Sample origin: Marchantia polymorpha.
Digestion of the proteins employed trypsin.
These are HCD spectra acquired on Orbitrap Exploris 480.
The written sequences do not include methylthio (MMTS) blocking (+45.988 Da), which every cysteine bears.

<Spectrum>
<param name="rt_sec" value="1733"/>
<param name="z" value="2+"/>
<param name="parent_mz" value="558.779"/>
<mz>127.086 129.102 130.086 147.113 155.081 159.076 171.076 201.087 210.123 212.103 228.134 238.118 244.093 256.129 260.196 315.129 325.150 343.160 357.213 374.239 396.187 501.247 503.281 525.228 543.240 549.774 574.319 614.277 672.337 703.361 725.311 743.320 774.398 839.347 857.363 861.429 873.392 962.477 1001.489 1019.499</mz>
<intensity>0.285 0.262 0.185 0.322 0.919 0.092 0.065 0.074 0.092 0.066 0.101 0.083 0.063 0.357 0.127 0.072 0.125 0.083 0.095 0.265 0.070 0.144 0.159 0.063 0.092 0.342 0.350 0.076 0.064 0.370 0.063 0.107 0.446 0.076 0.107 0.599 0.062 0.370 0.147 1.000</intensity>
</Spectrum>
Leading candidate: PGTSAEAENLK
Match confidence: near certain
PTMs: none
Intensity explained: 96%
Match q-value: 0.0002
Order not fixed by the main ion series: none
Fragment annotation:
127.09	a2
129.10	y1-18
130.09	y1-17
147.11	y1
155.08	b2
159.08	int. GT
201.09	int. AE
228.13	a3
238.12	b3-18
244.09	int. EN
256.13	b3
260.20	y2
315.13	int. AEN
325.15	b4-18
343.16	b4
357.21	y3-17
374.24	y3
396.19	b5-18
501.25	y10-18^2
503.28	y4
525.23	b6-18
543.24	b6
549.77	prec-18^2
574.32	y5
614.28	b7
703.36	y6
725.31	b8-18
743.32	b8
774.40	y7
839.35	b9-18
857.36	b9
861.43	y8
962.48	y9
1001.49	y10-18
1019.50	y10